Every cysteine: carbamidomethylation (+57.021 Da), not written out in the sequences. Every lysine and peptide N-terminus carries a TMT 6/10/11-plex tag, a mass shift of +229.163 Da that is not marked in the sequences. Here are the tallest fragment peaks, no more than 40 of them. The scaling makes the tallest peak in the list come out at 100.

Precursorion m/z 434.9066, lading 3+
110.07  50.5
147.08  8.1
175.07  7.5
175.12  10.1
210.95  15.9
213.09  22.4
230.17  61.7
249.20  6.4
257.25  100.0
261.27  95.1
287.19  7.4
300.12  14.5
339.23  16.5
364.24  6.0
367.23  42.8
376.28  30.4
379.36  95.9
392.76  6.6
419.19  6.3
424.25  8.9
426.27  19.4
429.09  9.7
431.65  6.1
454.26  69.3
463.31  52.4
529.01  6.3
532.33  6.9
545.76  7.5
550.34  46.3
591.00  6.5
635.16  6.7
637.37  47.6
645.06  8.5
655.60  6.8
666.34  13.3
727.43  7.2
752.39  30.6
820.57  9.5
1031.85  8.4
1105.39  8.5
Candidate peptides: {"HSPDSSSK": "99%"}
Modified residues: only the fixed ones; Elemental formula: C49[13C]8H93N13[15N]2O19; Theoretical neutral mass: 1301.6981 Da; Precursor mass error: -0.1 ppm; Bonds covered: 7 of 7; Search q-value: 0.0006; Source protein: Uncharacterized protein (MGAL_10B062356, A0A8B6G2G3); Protein's organism: Mytilus galloprovincialis; Neutral mass: 1301.698 Da; Order not fixed by the main ion series: none
Peak annotations:
immonium H: 110.07
internal-SS-CO: 147.08
internal-SS: 175.07
internal-PD: 213.09
whole tag: 230.17
internal-SPD: 300.12
a1: 339.23
b1: 367.23
y1: 376.28
a2: 426.27
b2: 454.26
y2: 463.31
y3-H2O: 532.33
y3: 550.34
y4: 637.37
b4: 666.34
y5: 752.39

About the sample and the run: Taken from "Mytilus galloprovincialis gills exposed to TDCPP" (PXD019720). The sample was sourced from Mytilus galloprovincialis. Proteolytic enzyme: trypsin. Acquisition instrument: LTQ Orbitrap Elite.